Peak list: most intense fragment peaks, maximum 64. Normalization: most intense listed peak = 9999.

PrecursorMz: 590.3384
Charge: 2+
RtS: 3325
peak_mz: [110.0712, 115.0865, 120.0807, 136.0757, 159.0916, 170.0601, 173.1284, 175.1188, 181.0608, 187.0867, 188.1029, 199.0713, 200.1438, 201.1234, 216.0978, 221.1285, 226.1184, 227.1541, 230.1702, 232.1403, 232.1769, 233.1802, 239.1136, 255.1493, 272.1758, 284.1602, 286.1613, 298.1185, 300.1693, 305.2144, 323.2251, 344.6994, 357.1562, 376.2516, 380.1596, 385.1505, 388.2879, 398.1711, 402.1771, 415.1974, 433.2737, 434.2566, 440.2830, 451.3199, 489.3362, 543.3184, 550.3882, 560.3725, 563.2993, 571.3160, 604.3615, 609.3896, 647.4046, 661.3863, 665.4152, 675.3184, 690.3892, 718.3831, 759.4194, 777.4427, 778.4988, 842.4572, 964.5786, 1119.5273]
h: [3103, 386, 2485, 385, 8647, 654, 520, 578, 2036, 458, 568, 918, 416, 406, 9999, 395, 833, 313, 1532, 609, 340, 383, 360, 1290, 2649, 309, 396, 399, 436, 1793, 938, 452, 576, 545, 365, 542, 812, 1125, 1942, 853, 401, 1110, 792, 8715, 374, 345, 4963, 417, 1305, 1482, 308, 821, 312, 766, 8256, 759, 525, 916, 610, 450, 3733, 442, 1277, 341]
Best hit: SQWLDVK[+304.2071]
ID confidence: 0.98
Other possibilities: none in contention
PTMs: a TMTpro tag on K7
Molecular formula: C48[13C]7H87N11[15N]2O15
Calculated monoisotopic mass: 1178.6620 Da
Bond coverage: 5 of 6
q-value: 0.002
Organism: Rattus norvegicus
Observed mass: 1178.662 Da
Ions assigned: {"imm. W": 159.0916, "a2": 188.1029, "b2-17": 199.0713, "b2": 216.0978, "internal WL-28": 272.1758, "internal WL": 300.1693, "cleaved tag": 305.2144, "b3-17": 385.1505, "b3": 402.1771, "internal WLD": 415.1974, "y1": 451.3199, "y2": 550.3882, "y3-18": 647.4046, "y3": 665.4152, "y4": 778.4988, "y5": 964.5786}

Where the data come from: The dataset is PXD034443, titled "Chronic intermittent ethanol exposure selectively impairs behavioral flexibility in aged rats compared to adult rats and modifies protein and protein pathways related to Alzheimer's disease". This one is from Rattus norvegicus. Sample conditions: material: hippocampus; time: young adult (8 weeks old at start); tmt mix: ethanol gavage and water gavage rats; fraction: 21. The peptides come from proteins digested with trypsin. Spectrometer: Q Exactive HF.